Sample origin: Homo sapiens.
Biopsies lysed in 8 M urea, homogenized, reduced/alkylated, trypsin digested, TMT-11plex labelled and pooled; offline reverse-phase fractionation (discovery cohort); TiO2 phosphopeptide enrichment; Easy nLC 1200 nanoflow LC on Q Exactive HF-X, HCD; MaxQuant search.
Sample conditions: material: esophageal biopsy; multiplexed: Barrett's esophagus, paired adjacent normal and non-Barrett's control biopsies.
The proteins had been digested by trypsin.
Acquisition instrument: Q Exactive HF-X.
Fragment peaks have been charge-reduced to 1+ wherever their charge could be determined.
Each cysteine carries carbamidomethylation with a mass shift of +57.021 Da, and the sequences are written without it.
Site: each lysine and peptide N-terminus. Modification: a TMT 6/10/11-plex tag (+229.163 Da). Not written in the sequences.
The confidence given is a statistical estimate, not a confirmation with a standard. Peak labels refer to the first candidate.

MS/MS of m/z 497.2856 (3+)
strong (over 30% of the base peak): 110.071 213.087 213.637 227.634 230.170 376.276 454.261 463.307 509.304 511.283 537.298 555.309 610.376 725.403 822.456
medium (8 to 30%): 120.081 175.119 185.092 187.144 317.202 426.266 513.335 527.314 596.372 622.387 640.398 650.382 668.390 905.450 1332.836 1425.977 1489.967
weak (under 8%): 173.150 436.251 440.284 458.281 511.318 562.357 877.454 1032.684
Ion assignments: 376.276 = y1 +K | 463.307 = y2 +S | 610.376 = y3 +F | 725.403 = y4 +D | 822.456 = y5 +P | 317.202 = b1 +S | 454.261 = b2 +H | 227.634 = b2++ | 555.309 = b3 +T | 668.390 = b4 +L | 436.251 = b2-H2O | 537.298 = b3-H2O | 650.382 = b4-H2O | 426.266 = a2 | 527.314 = a3 | 640.398 = a4 | 185.092 = PD-CO internal | 213.087 = PD internal | 110.071 = imm. H | 120.081 = imm. F | 230.170 = tag ion
Candidate: SHTLPDFSK
Confidence: confident
PTMs: only the fixed ones; Share of listed intensity explained: 75%; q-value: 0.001; Taxon: Homo sapiens; Neutral mass: 1488.835 Da; Cleavage: one end was not made by the enzyme